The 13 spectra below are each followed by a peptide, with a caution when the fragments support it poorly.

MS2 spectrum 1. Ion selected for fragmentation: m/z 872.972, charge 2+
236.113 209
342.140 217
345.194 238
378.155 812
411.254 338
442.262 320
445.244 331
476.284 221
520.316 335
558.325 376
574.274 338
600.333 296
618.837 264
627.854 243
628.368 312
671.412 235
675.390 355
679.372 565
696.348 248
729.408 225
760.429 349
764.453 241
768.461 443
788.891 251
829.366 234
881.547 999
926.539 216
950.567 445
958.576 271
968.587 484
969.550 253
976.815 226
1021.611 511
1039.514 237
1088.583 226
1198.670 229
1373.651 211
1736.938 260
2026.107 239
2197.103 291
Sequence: IPFISPLLSAQSISTGN
Reliability: 0.90
Elemental formula: C79H129N19O25
Intensity explained: 36%
Peptide ends: one end was not made by the enzyme
Peak labels: 378.16: y_4 | 411.25: internal-ISPL | 445.24: internal-PFIS | 558.33: b_5 | 768.46: b_7 | 881.55: b_8 | 950.57: b_9-H2O | 968.59: b_9 | 1021.61: b_10-H2O

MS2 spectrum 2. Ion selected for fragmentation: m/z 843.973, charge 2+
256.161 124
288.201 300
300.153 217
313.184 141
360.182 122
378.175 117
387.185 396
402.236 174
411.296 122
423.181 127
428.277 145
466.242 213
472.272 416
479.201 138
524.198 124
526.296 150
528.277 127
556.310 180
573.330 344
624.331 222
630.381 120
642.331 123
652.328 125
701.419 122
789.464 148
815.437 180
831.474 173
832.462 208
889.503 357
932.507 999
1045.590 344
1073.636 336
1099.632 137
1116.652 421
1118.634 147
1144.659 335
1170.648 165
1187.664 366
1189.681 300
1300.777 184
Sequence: SLGEIAALTSK(carb)LGDLR
Reliability: 0.85
Elemental formula: C72H127N21O25
Intensity explained: 40%
Peak labels: 288.20: y_2 | 300.15: internal-LGE | 360.18: internal-TSK(carb) | 387.19: b_4 | 556.31: y_5-NH3 | 573.33: y_5 | 624.33: b_7-H2O | 932.51: y_8 | 1045.59: y_9 | 1170.65: y_11-NH3 | 1187.66: y_11

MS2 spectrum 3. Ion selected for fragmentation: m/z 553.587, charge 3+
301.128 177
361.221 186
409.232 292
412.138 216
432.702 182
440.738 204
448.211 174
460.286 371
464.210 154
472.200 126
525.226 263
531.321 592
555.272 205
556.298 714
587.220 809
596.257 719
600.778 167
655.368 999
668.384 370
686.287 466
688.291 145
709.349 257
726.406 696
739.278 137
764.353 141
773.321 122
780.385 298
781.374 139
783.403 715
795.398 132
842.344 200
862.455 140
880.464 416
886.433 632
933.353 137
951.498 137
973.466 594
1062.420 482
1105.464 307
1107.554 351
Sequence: GHYNN(deam)VSC(cam)AVFHPR
Reliability: 0.75
Also possible: GHYN(deam)NVSC(cam)AVFHPR 0.20
Peak labels (first sequence): 301.13: internal-HY | 409.23: y_3 | 556.30: y_4 | 587.22: b_5 | 655.37: y_5 | 686.29: b_6 | 726.41: y_6 | 773.32: b_7 | 886.43: y_7 | 933.35: b_8 | 973.47: y_8

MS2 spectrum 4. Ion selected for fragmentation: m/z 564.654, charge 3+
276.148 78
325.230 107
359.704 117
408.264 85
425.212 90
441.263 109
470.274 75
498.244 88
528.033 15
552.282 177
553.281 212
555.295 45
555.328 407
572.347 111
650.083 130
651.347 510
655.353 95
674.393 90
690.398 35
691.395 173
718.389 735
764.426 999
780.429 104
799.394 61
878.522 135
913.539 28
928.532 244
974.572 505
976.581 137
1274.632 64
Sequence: RDAVIYPILVEFTR
Reliability: 0.90
Elemental formula: C79H126N20O21
Intensity explained: 66%
Peptide ends: one end was not made by the enzyme
Peak labels: 359.70: b_6++ | 425.21: b_4-NH3 | 552.28: y_4 | 555.33: b_5 | 651.35: y_5 | 690.40: a_6 | 718.39: b_6 | 764.43: y_6 | 928.53: b_8 | 974.57: y_8

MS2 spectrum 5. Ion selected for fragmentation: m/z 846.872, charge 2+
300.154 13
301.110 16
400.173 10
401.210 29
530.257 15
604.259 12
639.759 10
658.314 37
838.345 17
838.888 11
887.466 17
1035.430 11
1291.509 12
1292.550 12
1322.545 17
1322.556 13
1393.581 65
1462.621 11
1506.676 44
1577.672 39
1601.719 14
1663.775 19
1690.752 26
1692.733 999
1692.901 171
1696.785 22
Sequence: GELADC(cam)C(cam)TKQEPER
Reliability: 0.99
Elemental formula: C66H109N21O27S2
Intensity explained: 77%
Peptide ends: one end was not made by the enzyme
Peak labels: 300.15: b_3 | 401.21: y_3 | 530.26: y_4 | 604.26: y_9++ | 658.31: y_5 | 838.35: precursor-NH3++ | 887.47: y_7 | 1035.43: b_9 | 1292.55: b_11 | 1322.55: y_10 | 1393.58: y_11 | 1506.68: y_12 | 1692.73: precursor

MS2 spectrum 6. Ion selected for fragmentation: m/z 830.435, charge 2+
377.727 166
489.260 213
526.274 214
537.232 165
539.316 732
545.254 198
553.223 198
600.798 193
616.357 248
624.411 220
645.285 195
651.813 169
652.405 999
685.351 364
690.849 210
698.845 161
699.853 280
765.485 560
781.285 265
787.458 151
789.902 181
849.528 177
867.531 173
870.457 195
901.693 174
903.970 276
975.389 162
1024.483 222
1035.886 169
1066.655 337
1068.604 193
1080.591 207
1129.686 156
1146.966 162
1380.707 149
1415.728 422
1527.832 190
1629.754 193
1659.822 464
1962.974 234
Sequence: IPLSQLLTSDNMTIN
Reliability: 0.65
Peak labels: 539.32: b_5 | 624.41: a_6 | 652.41: b_6 | 765.49: b_7 | 1068.60: b_10 | 1527.83: b_14

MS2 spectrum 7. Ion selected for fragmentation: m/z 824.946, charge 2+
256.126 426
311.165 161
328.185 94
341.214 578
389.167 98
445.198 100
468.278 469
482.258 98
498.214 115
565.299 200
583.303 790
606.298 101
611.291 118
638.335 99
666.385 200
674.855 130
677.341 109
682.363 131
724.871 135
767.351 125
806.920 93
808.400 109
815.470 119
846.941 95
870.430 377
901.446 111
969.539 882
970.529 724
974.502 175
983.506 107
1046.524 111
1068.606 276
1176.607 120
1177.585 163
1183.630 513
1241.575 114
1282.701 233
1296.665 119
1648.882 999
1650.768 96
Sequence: LPAAAELLSTVTGYSR
Reliability: 0.60
Peak labels: 666.39: b_7 | 682.36: y_6 | 870.43: y_8 | 983.51: y_9 | 1296.67: y_12 | 1648.88: precursor

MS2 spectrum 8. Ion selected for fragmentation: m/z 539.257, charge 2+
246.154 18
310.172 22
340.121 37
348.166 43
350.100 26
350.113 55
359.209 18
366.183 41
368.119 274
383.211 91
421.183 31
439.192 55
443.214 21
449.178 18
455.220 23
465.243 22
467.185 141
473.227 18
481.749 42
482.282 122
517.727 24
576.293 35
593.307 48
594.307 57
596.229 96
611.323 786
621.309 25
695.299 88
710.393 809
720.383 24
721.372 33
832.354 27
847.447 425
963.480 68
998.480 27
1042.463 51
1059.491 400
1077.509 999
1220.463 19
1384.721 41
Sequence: DDHVEVHAR
Reliability: 0.99
Elemental formula: C44H68N16O16
Intensity explained: 81%
Peptide ends: one end was not made by the enzyme
Peak labels: 246.15: y_2 | 340.12: a_3 | 350.11: b_3-H2O | 366.18: y_3-NH3 | 368.12: b_3 | 383.21: y_3 | 439.19: a_4 | 449.18: b_4-H2O | 465.24: internal-HVEV | 467.19: b_4 | 473.23: y_8-NH3++ | 481.75: y_8++ | 482.28: y_4 | 593.31: y_5-H2O | 596.23: b_5 | 611.32: y_5 | 695.30: b_6 | 710.39: y_6 | 832.35: b_7 | 847.45: y_7 | 1077.51: precursor

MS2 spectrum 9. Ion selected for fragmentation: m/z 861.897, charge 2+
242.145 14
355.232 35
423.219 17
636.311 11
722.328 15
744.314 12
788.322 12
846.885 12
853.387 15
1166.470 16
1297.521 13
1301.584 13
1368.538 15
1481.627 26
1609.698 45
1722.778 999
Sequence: IQLAMVC(cam)YSPDFEK with a sodium ion in place of a proton (+21.982 Da) (unlocalised)
Reliability: 0.90
Peak labels: 242.15: b_2 | 355.23: b_3 | 423.22: y_3 | 744.31: y_6 | 853.39: precursor-NH3++ | 1166.47: y_9 | 1297.52: y_10 | 1368.54: y_11 | 1481.63: y_12 | 1609.70: y_13 | 1722.78: precursor

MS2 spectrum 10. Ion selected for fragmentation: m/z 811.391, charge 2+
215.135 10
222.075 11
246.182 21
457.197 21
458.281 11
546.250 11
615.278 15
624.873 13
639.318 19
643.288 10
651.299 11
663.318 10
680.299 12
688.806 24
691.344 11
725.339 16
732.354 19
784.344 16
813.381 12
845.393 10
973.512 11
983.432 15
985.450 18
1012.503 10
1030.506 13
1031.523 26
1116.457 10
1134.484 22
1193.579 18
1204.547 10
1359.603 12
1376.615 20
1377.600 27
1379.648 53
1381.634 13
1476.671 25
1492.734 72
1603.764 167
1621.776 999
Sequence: ELGEYGLQAYTEVK, carrying a sodium ion in place of a proton (+21.982 Da) at an undetermined site
Reliability: 0.40
Peak labels: 246.18: y_2 | 732.35: y_6 | 973.51: y_8 | 1012.50: y_9-H2O | 1030.51: y_9 | 1193.58: y_10 | 1376.62: b_12 | 1379.65: y_12 | 1492.73: y_13 | 1621.78: precursor

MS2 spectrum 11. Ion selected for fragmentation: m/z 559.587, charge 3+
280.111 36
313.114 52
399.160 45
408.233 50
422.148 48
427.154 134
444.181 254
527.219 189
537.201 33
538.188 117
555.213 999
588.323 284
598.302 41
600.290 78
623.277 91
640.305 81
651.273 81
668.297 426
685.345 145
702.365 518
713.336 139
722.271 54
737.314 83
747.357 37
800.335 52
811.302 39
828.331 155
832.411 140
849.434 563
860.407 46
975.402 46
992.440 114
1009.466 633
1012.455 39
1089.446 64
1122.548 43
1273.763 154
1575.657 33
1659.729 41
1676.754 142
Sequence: QS(-h2o)DNQIC(cam)FNYHIR
Reliability: 0.45
Also possible: QSD(-h2o)NQIC(cam)FNYHIR 0.40
Peak labels (first sequence): 313.11: b_3 | 399.16: a_4 | 408.23: y_3-NH3 | 422.15: internal-C(cam)FN | 427.15: b_4 | 527.22: a_5 | 537.20: b_5-H2O | 538.19: b_5-NH3 | 555.21: b_5 | 588.32: y_4 | 640.31: a_6 | 651.27: b_6-NH3 | 668.30: b_6 | 685.35: y_5-NH3 | 702.37: y_5 | 800.34: a_7 | 811.30: b_7-NH3 | 828.33: b_7 | 832.41: y_6-NH3 | 849.43: y_6 | 975.40: b_8 | 992.44: y_7-NH3 | 1009.47: y_7 | 1089.45: b_9 | 1122.55: y_8 | 1676.75: precursor

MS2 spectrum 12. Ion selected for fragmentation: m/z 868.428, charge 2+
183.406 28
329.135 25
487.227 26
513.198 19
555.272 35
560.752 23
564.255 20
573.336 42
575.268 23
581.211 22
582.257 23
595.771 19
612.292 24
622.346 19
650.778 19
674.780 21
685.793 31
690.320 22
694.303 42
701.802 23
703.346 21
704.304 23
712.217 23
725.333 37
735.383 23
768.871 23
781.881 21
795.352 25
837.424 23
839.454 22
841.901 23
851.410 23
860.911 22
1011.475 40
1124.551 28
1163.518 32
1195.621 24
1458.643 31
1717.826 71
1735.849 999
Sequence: GPDGLTALEATDNQAIK plus a sodium ion in place of a proton (+21.982 Da), site not determined
Reliability: 0.40
Peak labels: 573.34: y_5 | 612.29: b_7 | 1011.48: y_9 | 1124.55: y_10 | 1163.52: b_12 | 1458.64: b_15-H2O | 1735.85: precursor

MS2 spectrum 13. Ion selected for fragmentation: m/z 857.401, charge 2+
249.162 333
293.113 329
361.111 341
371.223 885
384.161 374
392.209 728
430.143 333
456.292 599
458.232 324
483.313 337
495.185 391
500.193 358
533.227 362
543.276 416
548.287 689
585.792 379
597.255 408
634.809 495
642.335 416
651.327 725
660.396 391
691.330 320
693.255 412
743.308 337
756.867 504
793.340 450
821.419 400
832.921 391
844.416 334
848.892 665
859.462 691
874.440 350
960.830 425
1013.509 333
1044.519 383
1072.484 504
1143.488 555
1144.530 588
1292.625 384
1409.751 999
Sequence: LSLGAEAC(cam)NFMQSSAK
Reliability: 0.50
Peak labels: 371.22: b_4 | 392.21: y_4 | 642.34: b_7 | 848.89: precursor-NH3++ | 1143.49: y_10

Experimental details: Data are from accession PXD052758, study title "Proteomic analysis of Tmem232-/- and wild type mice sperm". The sample comes from Mus musculus. Proteins were cut into peptides with trypsin. Mass spectrometer used: timsTOF Pro. Fragments with a clear isotope pattern were recalculated as singly charged ions.